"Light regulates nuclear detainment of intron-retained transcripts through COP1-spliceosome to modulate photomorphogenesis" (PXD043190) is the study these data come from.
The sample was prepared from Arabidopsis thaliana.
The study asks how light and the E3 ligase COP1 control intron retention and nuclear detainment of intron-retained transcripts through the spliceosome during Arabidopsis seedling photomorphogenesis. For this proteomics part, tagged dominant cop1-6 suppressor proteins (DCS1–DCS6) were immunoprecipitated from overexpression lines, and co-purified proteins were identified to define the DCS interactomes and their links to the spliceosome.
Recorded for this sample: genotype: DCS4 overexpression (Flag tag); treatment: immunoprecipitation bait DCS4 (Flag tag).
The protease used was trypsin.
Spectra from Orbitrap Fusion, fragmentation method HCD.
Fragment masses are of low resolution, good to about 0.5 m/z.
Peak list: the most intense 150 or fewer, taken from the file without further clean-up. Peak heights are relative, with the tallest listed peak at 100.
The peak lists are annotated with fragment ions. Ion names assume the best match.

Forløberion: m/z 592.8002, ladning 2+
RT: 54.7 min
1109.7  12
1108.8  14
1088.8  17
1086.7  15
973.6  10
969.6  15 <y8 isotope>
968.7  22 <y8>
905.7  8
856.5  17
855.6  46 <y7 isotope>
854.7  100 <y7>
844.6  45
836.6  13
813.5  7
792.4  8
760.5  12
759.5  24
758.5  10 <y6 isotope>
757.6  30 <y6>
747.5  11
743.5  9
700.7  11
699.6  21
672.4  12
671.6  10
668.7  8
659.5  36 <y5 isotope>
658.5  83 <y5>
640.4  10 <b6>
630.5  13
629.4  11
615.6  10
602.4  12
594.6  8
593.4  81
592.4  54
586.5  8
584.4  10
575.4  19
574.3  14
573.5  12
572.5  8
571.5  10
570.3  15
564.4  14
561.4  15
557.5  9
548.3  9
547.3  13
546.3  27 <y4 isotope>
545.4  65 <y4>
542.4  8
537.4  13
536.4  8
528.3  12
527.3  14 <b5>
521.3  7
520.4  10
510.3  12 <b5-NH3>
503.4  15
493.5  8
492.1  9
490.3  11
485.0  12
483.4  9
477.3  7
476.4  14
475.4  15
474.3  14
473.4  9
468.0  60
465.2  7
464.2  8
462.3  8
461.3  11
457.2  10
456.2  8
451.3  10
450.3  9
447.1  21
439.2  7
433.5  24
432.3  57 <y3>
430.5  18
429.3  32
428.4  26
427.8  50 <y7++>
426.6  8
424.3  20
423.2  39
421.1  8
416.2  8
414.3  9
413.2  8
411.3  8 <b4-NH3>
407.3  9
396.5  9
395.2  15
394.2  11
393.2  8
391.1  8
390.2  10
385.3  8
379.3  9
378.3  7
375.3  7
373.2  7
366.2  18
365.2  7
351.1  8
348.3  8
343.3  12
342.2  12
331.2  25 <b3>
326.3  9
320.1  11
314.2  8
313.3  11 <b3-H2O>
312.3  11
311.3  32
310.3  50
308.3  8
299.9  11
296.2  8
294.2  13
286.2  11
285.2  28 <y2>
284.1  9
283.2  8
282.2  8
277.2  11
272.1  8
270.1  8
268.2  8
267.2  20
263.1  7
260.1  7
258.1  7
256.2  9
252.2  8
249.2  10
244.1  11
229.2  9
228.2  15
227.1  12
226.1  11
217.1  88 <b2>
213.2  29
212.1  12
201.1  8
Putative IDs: {"SENPVILFEH": "99%"}
Calculated mass: 1183.5873 Da; Mass error: -1.3 ppm; Share of listed intensity explained: 30%; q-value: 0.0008; Termini: one end was not made by the enzyme; Order taken from the database: S1-E2, E9-H10